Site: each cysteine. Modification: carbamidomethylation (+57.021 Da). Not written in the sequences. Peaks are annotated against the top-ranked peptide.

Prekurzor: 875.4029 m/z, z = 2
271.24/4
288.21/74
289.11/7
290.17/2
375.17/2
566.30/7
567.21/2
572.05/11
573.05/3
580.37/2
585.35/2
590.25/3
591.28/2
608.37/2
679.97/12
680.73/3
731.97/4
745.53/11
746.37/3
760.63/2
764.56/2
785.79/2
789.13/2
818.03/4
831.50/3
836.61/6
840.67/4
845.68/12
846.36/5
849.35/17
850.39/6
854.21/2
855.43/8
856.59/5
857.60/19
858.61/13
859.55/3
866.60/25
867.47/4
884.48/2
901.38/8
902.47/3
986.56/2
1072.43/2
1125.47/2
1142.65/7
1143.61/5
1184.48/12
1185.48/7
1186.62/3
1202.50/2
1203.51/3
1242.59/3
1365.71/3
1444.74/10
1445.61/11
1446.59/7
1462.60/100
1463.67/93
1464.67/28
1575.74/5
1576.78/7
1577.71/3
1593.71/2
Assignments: 288.21 = y2 +IR, 566.30 = y4 +YD, 849.35 = y7 +PGE, 1142.65 = y9 +HR, 572.05 = y9^2, 679.97 = y11^2 +SE, 745.53 = y12^2 +M, 608.37 = b5, 901.38 = b7 +HR, 1184.48 = b10 +PGE, 1462.60 = b12 +YD, 1575.74 = b13 +I, 271.24 = y2-17, 831.50 = y7-18, 1125.47 = y9-17, 590.25 = b5-18, 1444.74 = b12-18, 1445.61 = b12-17, 866.60 = precursor-18^2, 567.21 = y4 13C, 850.39 = y7 13C, 902.47 = b7 13C, 1143.61 = y9 13C, 1185.48 = b10 13C, 1446.59 = b12-17 13C, 1463.67 = b12 13C
Candidates, best first:
#1 YPMSEHRPGEYDIR | 99%
Mods: none
Calculated monoisotopic mass: 1748.7941 Da
Error: -1.6 ppm
Share of listed intensity explained: 71%
Protein: Ribosomal protein L9 domain-containing protein (Tb05.6E7.50, Q57UC5)
Protein positions: 71-84
Neutral mass: 1748.791 Da
Order not shown by the fragments: Y1-P2, S4-E5, H6-R7, P8-E10, Y11-D12

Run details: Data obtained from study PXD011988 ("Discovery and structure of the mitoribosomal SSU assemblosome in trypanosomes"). The sample was taken from Trypanosoma brucei brucei TREU927. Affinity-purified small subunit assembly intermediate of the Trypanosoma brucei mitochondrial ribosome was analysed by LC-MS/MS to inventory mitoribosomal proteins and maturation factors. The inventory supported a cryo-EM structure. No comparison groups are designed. Sample details: strain: TREU927; material: affinity-purified mitoribosomal small subunit assembly intermediate. Proteins were proteolysed with trypsin. Run on LTQ Orbitrap Elite. Fragments were measured at unit resolution, so match them within 0.5 m/z.